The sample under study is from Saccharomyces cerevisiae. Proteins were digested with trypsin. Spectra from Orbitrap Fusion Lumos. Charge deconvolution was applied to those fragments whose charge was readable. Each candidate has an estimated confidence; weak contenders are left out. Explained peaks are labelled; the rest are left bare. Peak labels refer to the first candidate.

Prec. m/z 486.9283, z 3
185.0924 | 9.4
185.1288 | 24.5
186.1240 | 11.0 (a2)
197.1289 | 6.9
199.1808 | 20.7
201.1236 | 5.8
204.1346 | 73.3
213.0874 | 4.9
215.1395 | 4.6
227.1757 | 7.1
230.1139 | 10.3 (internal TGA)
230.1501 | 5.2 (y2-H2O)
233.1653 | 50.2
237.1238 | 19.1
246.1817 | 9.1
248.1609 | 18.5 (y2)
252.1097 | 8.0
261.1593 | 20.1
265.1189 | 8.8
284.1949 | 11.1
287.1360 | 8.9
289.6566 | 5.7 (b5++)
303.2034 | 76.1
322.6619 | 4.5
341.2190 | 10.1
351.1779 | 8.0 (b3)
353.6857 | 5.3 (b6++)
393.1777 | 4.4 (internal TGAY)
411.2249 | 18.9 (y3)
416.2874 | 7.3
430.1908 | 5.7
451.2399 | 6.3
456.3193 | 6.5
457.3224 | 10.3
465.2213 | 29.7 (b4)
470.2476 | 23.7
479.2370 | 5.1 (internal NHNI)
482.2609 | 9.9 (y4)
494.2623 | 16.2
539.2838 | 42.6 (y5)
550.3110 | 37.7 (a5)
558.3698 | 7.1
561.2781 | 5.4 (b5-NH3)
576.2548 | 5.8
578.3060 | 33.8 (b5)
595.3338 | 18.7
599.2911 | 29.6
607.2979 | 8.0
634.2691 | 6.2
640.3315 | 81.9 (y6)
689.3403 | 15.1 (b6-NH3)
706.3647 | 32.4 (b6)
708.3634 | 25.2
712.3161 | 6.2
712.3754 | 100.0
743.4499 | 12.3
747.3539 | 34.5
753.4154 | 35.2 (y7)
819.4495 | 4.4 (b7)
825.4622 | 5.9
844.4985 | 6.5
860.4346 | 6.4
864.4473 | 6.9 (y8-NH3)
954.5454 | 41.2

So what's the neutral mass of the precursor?
With 1.00728 as the proton mass, (m/z − 1.00728) × 3 = 1457.763 Da.

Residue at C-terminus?
Lysine (K)

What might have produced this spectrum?
1) VNHNIQITGAYTK (confidence 99%)

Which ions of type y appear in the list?
y2, y3, y4, y5, y6 and y7.